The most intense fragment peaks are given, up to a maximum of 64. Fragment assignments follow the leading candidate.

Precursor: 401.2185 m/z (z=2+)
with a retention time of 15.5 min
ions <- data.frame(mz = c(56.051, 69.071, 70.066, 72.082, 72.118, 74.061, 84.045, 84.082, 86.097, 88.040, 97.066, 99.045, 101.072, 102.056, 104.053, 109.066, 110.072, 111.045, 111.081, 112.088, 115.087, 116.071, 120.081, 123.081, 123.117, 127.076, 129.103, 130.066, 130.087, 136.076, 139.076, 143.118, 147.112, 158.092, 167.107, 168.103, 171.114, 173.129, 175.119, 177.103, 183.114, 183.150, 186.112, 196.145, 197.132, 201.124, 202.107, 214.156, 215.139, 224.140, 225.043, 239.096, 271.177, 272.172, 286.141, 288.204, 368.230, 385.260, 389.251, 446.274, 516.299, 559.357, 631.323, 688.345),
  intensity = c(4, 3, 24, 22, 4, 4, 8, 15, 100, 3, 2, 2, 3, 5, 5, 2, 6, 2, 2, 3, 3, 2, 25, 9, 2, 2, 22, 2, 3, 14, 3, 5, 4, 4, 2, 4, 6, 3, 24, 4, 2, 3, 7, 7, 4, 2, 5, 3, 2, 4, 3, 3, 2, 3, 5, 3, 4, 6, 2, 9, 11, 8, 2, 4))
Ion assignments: y1 +R = 175.119, y2 +L = 288.204, y3 +P = 385.260, y4 +M = 516.299, y5 +D = 631.323, y6 +G = 688.345, b2 +LG = 171.114, b3 +D = 286.141, y1-NH3 = 158.092, y2-NH3 = 271.177, y3-NH3 = 368.230, a2 = 143.118, Imm-P = 70.066, Imm-L/I = 86.097, Imm-D = 88.040, Imm-M = 104.053, Imm-R-NH3 = 112.088
Likeliest peptide: LGDMPLR
ID confidence: 99%
Mods: none
Precursor error: +1.2 ppm
Intensity explained: 45%
Cleavages seen: 6 of 6
Protein match: Putative TonB-dependent receptor (NITMOv2_0554, A0A0K2G7T3)
Location: 425-431
Precursor neutral mass: 800.422 Da
Residues whose order the peaks leave open: none

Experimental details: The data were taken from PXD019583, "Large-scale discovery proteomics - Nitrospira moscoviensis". The biological source of the sample is Nitrospira moscoviensis. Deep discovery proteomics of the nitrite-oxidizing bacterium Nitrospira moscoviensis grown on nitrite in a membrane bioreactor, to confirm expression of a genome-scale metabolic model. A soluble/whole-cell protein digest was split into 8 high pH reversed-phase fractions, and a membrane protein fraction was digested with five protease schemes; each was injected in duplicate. Conditions of this sample: strain: M-1; genome: NZ_CP011801.1; material: cells; medium: NOB mineral salts medium with nitrite; setting: membrane bioreactor, steady state; extract: membrane protein fraction (DDM solubilised). Cleaved with trypsin. What were the spectra measured on? Q Exactive.